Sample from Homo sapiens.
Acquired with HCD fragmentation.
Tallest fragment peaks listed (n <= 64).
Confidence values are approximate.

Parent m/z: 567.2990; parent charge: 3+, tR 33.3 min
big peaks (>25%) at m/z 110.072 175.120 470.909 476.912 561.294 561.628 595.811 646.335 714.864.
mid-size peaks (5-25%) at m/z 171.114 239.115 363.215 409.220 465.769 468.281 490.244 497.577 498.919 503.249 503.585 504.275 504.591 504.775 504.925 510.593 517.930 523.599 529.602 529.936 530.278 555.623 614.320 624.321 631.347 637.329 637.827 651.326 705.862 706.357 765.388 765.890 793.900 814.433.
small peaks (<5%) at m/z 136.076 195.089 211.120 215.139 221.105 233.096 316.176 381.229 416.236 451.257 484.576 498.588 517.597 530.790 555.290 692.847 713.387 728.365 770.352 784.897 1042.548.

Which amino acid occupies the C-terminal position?
R (arginine).

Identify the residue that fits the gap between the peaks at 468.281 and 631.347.
The two peaks differ by 163.066; this matches tyrosine (Y), residue mass 163.063.

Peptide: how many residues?
14 residues.

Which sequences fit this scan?
* LGTHTMEVTVYHRR (prob. 0.99)

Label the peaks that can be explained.
y1: 175.12
y3: 468.28
y4: 631.35
y4++: 316.18
y6++: 416.24
y7++: 465.77
y9++: 595.81
y10++: 646.34
y11++: 714.86
y11+++: 476.91
y12++: 765.39
y12+++: 510.59
y13++: 793.90
y13+++: 529.60
b2: 171.11
b4: 409.22
b7: 770.35
y3-NH3: 451.26
y4-NH3: 614.32
y5-NH3: 713.39
y6-NH3: 814.43
y8-NH3: 1042.55
y10-H2O++: 637.33
y10-NH3++: 637.83
y11-H2O++: 705.86
y11-NH3++: 706.36
y13-H2O++: 784.90
a4: 381.23
precursor-H2O+++: 561.29
int TH-CO: 211.12
int TH-H2O: 221.11
int TM: 233.10
int TH: 239.12
H immonium: 110.07
Y immonium: 136.08
y13+++ isotope: 529.94
precursor-H2O+++ isotope: 561.63
y12++ isotope: 765.89